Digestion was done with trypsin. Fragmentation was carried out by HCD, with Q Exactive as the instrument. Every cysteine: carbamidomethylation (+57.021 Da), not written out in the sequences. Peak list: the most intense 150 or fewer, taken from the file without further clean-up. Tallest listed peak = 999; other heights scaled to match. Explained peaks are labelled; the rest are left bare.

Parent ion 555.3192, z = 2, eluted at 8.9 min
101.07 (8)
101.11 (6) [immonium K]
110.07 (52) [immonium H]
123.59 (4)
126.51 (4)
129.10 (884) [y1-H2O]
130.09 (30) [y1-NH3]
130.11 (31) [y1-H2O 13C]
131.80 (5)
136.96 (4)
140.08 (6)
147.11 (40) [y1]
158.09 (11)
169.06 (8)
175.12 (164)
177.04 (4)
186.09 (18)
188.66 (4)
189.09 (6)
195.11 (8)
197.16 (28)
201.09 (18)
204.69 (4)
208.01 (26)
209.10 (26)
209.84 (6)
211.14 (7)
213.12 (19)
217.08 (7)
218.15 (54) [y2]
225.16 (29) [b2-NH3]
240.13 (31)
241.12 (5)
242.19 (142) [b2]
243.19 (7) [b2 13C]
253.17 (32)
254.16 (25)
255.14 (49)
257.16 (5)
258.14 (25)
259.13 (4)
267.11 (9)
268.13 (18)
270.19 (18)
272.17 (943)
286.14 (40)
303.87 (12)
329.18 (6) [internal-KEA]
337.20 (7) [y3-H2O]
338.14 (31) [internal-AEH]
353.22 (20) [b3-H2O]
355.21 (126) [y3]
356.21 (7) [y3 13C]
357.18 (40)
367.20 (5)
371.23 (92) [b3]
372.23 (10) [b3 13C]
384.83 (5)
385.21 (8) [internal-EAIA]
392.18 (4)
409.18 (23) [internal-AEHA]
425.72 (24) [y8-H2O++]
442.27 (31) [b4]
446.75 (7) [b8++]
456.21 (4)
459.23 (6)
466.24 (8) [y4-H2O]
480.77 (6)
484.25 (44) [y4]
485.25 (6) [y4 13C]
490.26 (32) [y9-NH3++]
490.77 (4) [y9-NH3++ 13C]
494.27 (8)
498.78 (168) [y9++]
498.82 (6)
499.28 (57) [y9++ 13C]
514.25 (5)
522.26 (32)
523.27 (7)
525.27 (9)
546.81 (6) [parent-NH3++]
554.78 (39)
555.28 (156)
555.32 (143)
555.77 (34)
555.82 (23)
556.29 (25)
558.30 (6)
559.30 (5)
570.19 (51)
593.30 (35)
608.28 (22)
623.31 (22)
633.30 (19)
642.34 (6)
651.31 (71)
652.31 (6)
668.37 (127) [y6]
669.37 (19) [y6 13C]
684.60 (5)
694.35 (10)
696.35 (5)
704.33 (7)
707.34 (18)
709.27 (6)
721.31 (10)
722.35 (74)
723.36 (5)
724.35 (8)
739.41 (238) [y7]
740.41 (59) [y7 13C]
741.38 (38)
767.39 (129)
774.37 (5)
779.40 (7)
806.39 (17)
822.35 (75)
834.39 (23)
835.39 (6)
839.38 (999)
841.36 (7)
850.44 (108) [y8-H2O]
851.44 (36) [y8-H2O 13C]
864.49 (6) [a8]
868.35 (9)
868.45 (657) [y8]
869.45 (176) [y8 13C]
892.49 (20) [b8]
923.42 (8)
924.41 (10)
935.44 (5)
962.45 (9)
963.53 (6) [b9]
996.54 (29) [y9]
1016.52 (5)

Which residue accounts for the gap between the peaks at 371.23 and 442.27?
gap=71.04; residue=alanine (A); residue mass=71.04

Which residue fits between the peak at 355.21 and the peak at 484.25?
The difference is 129.04, which corresponds to glutamate (E), residue mass 129.04.

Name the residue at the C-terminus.
Lysine, i.e. K.

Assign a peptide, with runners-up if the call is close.
LKEAIAEHAK
Match confidence: 99%

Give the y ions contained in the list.
y1, y2, y3, y4, y6, y7, y8 and y9.

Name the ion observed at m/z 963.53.
The peak at m/z 963.53 is b9: the first 9 residues (LKEAIAEHA), charge 1+.

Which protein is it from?
Prolyl endopeptidase-like (PREPL, Q4J6C6), residues 660 to 669.

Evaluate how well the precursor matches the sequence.
The theoretical m/z is 555.3193, which gives an error of -0.2 ppm.